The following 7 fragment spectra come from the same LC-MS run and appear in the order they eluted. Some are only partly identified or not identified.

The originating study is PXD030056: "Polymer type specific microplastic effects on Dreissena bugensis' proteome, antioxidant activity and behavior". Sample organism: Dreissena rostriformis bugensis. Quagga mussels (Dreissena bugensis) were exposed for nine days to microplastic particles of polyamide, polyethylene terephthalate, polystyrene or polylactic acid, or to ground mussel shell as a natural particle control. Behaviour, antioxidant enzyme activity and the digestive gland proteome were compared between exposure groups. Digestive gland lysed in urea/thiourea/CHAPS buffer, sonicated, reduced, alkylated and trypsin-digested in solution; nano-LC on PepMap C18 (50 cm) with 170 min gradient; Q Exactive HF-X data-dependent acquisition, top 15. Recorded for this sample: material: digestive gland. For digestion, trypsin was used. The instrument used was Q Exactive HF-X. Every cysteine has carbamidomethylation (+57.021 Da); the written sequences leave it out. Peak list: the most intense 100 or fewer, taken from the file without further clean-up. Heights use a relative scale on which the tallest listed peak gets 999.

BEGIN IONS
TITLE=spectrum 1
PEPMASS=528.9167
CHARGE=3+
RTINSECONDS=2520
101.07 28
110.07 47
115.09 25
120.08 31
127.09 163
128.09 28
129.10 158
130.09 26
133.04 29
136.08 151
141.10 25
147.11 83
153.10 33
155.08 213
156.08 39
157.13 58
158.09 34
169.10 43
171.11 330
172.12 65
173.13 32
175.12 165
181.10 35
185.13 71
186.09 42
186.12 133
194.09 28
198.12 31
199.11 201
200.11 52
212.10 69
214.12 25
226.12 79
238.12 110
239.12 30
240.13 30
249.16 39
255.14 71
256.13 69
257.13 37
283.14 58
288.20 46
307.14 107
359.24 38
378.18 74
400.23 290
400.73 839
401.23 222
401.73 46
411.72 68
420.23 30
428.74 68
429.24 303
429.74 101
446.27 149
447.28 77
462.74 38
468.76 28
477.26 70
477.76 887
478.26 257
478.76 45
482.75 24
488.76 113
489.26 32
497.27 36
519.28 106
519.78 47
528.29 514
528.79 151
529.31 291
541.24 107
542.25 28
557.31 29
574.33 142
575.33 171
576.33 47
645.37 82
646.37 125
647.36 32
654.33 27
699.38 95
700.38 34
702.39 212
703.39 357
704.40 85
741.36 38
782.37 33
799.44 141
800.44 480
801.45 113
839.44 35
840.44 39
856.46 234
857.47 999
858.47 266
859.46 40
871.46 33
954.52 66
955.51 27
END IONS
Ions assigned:
- y1, 147.11
- y2, 307.14
- y3, 378.18
- y4, 541.24
- y5, 654.33
- y6, 741.36
- b2, 214.12
- y1-H2O, 129.10
- y1-NH3, 130.09
- a2, 186.12
- imm Q, 101.07
- imm C(cam), 133.04
- imm Y, 136.08
- y4 13C, 542.25
Leading candidate: NVQKEDESLYACK selected as M+1
Conf.: strong

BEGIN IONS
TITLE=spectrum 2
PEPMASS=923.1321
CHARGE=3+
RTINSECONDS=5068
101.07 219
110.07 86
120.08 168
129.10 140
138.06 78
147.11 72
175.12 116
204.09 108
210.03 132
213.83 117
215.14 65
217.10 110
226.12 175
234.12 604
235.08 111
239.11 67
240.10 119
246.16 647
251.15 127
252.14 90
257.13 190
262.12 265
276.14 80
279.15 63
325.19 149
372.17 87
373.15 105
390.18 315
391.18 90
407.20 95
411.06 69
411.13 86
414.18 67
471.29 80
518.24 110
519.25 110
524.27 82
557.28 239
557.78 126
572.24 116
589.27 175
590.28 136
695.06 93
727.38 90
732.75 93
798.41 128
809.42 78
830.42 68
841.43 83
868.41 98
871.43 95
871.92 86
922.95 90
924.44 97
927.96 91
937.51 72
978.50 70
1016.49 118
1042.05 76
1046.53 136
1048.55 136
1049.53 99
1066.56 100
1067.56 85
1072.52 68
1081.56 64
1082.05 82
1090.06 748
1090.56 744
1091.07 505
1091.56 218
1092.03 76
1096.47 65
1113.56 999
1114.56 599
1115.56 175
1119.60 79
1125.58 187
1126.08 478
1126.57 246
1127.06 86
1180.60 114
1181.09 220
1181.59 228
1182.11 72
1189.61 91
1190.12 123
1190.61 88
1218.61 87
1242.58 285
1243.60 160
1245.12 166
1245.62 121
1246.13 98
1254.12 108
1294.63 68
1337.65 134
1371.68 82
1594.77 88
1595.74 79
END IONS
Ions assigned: no assignments
Leading candidate: unknown

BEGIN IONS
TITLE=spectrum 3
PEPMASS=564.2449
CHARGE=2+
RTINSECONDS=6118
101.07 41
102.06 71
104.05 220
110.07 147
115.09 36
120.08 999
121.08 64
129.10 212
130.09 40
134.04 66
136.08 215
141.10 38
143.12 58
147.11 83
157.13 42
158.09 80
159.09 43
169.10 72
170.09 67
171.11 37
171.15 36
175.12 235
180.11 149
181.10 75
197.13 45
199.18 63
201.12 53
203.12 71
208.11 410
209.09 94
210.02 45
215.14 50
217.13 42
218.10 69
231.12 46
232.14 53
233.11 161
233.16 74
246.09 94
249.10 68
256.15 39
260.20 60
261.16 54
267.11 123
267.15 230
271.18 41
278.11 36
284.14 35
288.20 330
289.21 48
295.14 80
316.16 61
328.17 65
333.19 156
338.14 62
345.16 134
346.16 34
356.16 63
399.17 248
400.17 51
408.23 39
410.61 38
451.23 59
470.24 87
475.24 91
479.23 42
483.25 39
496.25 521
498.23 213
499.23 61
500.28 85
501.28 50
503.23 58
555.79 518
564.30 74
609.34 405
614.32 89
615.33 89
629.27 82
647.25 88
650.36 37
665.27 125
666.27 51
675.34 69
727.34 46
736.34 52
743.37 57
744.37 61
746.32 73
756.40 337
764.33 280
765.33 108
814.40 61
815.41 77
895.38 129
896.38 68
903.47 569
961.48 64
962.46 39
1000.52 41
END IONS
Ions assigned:
- y1, 134.04
- y2, 233.11
- b2, 267.11
- b5, 665.27
- b6, 764.33
- b7, 895.38
- b2-H2O, 249.10
- b5-H2O, 647.25
- b6-H2O, 746.32
- a1, 102.06
- a6, 736.34
- imm M, 104.05
- imm H, 110.07
- imm W, 159.09
- b5 13C, 666.27
- b6 13C, 765.33
- b7 13C, 896.38
Leading candidate: EHPWDVMVD
Conf.: weak

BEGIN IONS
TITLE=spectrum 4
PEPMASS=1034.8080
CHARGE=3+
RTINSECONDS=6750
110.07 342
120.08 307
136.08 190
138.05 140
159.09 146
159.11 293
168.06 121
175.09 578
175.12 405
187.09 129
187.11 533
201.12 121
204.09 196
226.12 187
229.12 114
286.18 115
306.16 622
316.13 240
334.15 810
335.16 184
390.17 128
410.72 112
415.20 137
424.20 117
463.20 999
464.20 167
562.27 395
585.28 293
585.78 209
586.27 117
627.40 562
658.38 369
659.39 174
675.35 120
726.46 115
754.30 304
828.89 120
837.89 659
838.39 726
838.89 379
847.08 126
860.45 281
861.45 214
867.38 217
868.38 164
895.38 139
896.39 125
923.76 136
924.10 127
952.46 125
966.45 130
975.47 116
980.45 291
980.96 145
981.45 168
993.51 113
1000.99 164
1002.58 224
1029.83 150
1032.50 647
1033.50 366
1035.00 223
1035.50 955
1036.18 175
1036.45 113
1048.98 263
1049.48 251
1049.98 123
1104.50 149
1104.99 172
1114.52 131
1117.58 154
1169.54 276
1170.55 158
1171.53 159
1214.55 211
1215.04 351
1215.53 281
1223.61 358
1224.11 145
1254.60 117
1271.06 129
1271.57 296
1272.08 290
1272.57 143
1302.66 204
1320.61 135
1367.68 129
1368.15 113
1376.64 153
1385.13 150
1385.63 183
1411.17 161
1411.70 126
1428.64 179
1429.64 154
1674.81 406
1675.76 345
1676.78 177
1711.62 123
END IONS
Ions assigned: no assignments
Leading candidate: unassigned

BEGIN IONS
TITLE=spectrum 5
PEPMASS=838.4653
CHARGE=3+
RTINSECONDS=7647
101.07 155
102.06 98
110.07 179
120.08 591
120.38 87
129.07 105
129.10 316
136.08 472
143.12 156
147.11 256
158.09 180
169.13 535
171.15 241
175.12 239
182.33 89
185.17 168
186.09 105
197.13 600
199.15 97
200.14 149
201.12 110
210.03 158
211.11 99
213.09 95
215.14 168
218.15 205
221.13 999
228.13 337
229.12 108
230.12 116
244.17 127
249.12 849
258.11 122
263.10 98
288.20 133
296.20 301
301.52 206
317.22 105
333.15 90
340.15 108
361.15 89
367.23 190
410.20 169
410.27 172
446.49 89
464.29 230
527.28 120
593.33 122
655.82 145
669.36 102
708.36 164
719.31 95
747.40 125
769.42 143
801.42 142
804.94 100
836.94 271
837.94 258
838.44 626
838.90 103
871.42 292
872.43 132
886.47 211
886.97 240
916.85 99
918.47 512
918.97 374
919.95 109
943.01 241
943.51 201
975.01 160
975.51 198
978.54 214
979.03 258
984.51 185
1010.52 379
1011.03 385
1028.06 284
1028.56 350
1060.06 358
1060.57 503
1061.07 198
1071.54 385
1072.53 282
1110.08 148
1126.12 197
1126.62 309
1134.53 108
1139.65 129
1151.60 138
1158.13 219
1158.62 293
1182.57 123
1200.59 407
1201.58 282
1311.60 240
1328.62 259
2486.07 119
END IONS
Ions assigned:
- y1, 175.12
- y2, 288.20
- y14^2, 801.42
- y16^2, 918.47
- y17^2, 975.01
- y18^2, 1010.52
- y19^2, 1060.06
- y21^2, 1158.13
- b2, 199.15
- b3, 296.20
- y1-NH3, 158.09
- y14-CH4SO^2, 769.42
- y16-CH4SO^2, 886.47
- y17-CH4SO^2, 943.01
- y18-CH4SO^2, 978.54
- y19-CH4SO^2, 1028.06
- y21-CH4SO^2, 1126.12
- a2, 171.15
- imm E, 102.06
- imm Y, 136.08
- y16-CH4SO^2 13C, 886.97
- y16^2 13C, 918.97
- y17-CH4SO^2 13C, 943.51
- y17^2 13C, 975.51
- y18-CH4SO^2 13C, 979.03
- y18^2 13C, 1011.03
- y19-CH4SO^2 13C, 1028.56
- y19^2 13C, 1060.57
- y19^2 13C2, 1061.07
- y21-CH4SO^2 13C, 1126.62
- y21^2 13C, 1158.62
Leading candidate: VVPVVALYAGRPEM[+15.9949]LSVAEQ[+0.9840]VIR
Conf.: moderate

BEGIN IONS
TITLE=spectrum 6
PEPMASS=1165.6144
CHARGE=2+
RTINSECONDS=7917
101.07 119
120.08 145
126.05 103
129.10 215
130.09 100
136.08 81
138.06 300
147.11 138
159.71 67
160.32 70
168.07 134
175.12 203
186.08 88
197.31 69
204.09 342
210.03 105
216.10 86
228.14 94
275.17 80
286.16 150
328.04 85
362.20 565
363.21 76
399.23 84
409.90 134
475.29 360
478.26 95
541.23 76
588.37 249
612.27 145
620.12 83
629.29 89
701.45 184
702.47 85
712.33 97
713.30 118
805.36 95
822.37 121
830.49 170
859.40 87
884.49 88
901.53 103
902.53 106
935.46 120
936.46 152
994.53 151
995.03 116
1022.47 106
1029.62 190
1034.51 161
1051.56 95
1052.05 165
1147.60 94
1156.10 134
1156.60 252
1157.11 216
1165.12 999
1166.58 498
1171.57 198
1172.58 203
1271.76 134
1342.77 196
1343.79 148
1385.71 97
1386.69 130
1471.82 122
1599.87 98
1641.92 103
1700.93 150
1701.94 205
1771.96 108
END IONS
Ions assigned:
- y1, 147.11
- y2, 275.17
- y3, 362.20
- y4, 475.29
- y5, 588.37
- y6, 701.45
- y7, 830.49
- y8, 901.53
- y9, 1029.62
- y11, 1271.76
- y12, 1342.77
- y13, 1471.82
- y14, 1599.87
- y15, 1700.93
- y16, 1771.96
- y19^2, 1051.56
- b3, 228.14
- b7, 629.29
- b12, 1171.57
- y1-H2O, 129.10
- y1-NH3, 130.09
- y8-NH3, 884.49
- b6-NH3, 541.23
- b7-NH3, 612.27
- b8-H2O, 712.33
- b8-NH3, 713.30
- a2, 101.07
- precursor-H2O^2, 1156.10
- precursor-NH3^2, 1156.60
- internal NT, 216.10
- y3 13C, 363.21
- y8 13C, 902.53
- precursor-NH3^2 13C, 1157.11
- b12 13C, 1172.58
- y12 13C, 1343.79
- y15 13C, 1701.94
Leading candidate: GAVDNTATQEALEKAELLLSQK selected as M+1
Conf.: strong

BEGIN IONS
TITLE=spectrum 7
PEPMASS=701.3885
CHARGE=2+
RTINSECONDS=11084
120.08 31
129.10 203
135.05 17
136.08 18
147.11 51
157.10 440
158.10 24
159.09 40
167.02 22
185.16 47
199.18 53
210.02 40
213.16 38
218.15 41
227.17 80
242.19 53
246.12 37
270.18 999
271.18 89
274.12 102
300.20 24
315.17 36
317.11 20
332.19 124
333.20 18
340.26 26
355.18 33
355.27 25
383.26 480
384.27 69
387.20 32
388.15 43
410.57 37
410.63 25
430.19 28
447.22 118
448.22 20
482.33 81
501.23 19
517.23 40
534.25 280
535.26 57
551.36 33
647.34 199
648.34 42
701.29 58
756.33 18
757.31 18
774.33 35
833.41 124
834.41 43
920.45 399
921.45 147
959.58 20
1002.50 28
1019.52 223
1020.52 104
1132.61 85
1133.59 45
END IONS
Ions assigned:
- y1, 147.11
- y2, 218.15
- y3, 332.19
- y4, 447.22
- y5, 534.25
- y6, 647.34
- y7, 833.41
- y8, 920.45
- y9, 1019.52
- y10, 1132.61
- b1, 157.10
- b2, 270.18
- b3, 383.26
- b4, 482.33
- y3-NH3, 315.17
- y4-NH3, 430.19
- y5-NH3, 517.23
- y9-NH3, 1002.50
- b5-H2O, 551.36
- a1, 129.10
- a2, 242.19
- a3, 355.27
- internal LV-CO, 185.16
- internal LL-CO, 199.18
- internal LV, 213.16
- internal LL, 227.17
- internal SW-CO, 246.12
- internal SW, 274.12
- internal SDN, 317.11
- internal SWI, 387.20
- internal SDNA, 388.15
- imm W, 159.09
- b1 13C, 158.10
- b2 13C, 271.18
- y3 13C, 333.20
- b3 13C, 384.27
- y5 13C, 535.26
- y6 13C, 648.34
- y7 13C, 834.41
- y8 13C, 921.45
- y9 13C, 1020.52
Leading candidate: [+43.0058]-LLLVSWISDNAK
Conf.: strong